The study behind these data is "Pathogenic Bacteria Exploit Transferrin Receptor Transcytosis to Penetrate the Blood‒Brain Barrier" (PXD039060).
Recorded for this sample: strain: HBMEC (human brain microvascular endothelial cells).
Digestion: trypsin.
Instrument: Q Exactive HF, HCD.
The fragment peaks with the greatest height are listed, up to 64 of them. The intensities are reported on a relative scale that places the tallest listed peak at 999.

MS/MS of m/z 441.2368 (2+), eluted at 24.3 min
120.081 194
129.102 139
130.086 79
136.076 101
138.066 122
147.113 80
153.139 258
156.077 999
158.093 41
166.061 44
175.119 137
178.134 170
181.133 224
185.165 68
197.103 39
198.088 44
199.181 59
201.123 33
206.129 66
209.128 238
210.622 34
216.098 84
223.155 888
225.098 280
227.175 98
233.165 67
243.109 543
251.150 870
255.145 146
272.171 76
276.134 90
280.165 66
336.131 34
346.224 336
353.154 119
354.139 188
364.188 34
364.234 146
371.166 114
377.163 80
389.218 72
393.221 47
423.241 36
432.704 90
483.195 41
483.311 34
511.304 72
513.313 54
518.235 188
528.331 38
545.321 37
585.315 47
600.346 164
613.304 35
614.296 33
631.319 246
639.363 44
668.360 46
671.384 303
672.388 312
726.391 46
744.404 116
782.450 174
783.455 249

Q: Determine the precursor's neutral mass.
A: The neutral mass is 880.459 Da, from (m/z − 1.00728) × 2.

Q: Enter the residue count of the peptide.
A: The peptide has 7 residues.

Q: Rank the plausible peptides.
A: HLLFQSH 99%

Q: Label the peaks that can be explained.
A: 120.08 imm(F) | 138.07 y1-H2O | 156.08 y1 | 198.09 int. QS-H2O | 199.18 int. LL-CO | 216.10 int. QS | 223.16 a2 | 225.10 y2-H2O | 227.18 int. LL | 243.11 y2 | 251.15 b2 | 276.13 int. FQ | 346.22 b3-H2O | 353.15 y3-H2O | 354.14 y3-NH3 | 364.23 b3 | 371.17 y3 | 389.22 int. LFQ | 483.31 a4 | 511.30 b4 | 518.24 y4 | 613.30 y5-H2O | 614.30 y5-NH3 | 631.32 y5 | 639.36 b5 | 726.39 b6 | 744.40 y6